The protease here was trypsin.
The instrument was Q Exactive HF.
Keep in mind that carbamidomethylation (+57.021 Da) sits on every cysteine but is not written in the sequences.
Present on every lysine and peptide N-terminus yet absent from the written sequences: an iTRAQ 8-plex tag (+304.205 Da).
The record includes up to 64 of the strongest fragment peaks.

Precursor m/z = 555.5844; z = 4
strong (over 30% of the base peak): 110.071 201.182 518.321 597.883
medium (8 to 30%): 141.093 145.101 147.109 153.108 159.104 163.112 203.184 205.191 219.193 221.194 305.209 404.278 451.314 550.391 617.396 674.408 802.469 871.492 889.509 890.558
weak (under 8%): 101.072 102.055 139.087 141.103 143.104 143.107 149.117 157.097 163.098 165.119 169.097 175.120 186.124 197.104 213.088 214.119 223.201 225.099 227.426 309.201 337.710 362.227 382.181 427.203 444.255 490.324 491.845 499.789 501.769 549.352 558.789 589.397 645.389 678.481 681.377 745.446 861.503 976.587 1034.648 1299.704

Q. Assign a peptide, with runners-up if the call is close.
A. VNVGAGSHPNKVK
Est. probability: 90%

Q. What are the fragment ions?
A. imm. H at 110.071; b2 at 518.321; b1 at 404.278; y1 at 451.314; b6 at 802.469; intact tag at 305.209; b4 at 674.408; b7 at 889.509; b3 at 617.396; b7-18 at 871.492; y2 at 550.391; y3^2 at 491.845; b5 at 745.446; NV internal at 214.119; a7 at 861.503; VG internal at 157.097; SH-28 internal at 197.104; a3 at 589.397; a2 at 490.324; NV-28 internal at 186.124; SH internal at 225.099

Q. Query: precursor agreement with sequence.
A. That is an error of -10.3 ppm, since the calculated m/z is 555.5901.

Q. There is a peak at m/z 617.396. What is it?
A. Assignment for m/z 617.396: b3, i.e. the first 3 residues (VNV), charge 1+.

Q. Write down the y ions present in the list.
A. y1, y2 and y3.